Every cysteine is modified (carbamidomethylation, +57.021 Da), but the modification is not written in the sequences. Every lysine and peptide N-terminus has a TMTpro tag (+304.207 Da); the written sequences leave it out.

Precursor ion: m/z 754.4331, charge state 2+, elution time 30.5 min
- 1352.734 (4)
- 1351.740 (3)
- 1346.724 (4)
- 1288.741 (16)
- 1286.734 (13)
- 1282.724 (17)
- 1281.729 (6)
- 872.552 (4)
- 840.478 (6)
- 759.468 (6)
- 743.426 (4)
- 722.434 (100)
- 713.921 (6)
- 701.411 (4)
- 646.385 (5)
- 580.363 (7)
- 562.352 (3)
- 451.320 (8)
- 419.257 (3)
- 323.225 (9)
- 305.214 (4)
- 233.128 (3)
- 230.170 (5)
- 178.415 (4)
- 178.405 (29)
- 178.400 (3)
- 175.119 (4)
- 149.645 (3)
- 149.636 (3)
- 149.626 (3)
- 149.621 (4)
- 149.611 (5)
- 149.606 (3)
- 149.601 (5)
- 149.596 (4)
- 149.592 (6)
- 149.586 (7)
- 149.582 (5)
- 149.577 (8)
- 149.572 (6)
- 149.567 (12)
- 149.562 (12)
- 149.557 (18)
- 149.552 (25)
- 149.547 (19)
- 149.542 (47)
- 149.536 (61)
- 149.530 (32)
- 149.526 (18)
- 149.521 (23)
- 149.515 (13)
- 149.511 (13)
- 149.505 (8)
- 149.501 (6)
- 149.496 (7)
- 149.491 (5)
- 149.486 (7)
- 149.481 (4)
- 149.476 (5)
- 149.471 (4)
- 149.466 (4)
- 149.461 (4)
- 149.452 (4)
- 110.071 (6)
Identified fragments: 175.12 y1 +R; 419.26 b1 +N; 646.39 b3 +VQ; 759.47 b4 +I; 872.55 b5 +L; 722.43 p-CH4SO++; 305.21 tag ion
Match: NVQILNM(ox)VTR (90%)
Molecular formula: C58[13C]7H115N17[15N]2O19S; Theoretical neutral mass: 1506.8513 Da; Precursor mass error: +0.2 ppm; Explained intensity: 18%; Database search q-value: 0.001; Measured neutral mass: 1506.852 Da

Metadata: The analysed material came from Homo sapiens. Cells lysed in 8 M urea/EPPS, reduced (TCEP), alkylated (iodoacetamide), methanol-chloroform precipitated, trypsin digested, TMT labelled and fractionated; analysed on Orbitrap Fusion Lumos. Protease used: trypsin. The fragmentation method was HCD, and the measurements were made on Orbitrap Fusion Lumos.